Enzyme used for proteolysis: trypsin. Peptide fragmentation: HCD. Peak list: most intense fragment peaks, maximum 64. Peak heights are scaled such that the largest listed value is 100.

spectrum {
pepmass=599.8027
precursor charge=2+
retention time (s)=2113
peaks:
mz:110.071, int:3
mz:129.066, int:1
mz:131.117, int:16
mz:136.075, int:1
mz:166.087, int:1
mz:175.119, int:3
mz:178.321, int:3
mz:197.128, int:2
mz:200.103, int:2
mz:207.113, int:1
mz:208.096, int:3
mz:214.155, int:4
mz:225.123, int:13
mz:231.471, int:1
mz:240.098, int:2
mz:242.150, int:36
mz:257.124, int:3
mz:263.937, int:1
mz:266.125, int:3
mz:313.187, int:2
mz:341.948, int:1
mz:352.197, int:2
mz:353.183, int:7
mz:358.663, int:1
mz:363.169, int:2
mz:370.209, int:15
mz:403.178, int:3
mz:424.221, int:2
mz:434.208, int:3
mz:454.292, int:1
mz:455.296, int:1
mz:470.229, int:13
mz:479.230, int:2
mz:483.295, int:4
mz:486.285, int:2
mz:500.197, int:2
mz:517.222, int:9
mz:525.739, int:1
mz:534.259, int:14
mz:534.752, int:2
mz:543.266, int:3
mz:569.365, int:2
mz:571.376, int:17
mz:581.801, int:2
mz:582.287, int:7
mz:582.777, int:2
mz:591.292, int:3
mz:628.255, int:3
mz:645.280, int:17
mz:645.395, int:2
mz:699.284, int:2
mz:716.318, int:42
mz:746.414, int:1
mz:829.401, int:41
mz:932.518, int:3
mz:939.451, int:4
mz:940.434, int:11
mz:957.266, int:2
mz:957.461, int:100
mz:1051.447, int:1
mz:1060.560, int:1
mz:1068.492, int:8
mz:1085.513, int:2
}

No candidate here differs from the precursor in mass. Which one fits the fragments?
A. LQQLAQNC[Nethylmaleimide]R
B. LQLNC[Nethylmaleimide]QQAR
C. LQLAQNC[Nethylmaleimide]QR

Final answer: A, LQQLAQNC[Nethylmaleimide]R.

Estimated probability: 99%
Peak identities: 175.119 (y1); 403.178 (y2); 517.222 (y3); 645.280 (y4); 716.318 (y5); 358.663 (y5(2+)); 829.401 (y6); 957.461 (y7); 479.230 (y7(2+)); 1085.513 (y8); 543.266 (y8(2+)); 242.150 (b2); 370.209 (b3); 483.295 (b4); 500.197 (y3-NH3); 628.255 (y4-NH3); 699.284 (y5-NH3); 940.434 (y7-NH3); 1068.492 (y8-NH3); 534.752 (y8-NH3(2+)); 225.123 (b2-NH3); 352.197 (b3-H2O); 353.183 (b3-NH3); 214.155 (a2); 455.296 (a4); 591.292 (precursor-NH3(2+)); 200.103 (AQ internal); 257.124 (QQ internal); 313.187 (QLA internal)